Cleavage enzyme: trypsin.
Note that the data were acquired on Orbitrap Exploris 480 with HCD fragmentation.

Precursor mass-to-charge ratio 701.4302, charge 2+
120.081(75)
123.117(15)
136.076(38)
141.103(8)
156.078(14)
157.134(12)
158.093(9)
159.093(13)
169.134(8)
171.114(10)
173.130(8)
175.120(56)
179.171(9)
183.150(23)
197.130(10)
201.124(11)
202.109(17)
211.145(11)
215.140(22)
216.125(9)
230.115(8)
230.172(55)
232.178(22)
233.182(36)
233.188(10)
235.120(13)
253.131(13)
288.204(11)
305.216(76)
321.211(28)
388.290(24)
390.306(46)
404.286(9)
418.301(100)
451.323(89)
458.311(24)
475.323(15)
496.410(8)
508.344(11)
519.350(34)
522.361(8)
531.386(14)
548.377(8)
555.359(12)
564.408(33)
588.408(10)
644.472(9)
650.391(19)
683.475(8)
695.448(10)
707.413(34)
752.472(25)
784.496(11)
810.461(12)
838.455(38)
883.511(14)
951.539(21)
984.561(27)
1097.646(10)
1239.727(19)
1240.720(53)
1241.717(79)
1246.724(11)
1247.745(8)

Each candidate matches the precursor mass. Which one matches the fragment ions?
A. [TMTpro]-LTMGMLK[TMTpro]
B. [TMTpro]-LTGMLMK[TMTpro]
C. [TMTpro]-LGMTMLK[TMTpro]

[TMTpro]-LTMGMLK[TMTpro], listed as A.

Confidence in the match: 99%
Peak identities:
cleaved tag	305.216
a1+	390.306
b1+	418.301
y1+	451.323
b2+	519.350
y2+	564.408
b3+	650.391
y3+	695.448
b4+	707.413
y4+	752.472
a5+	810.461
b5+	838.455
y5+	883.511
b6+	951.539
y6+	984.561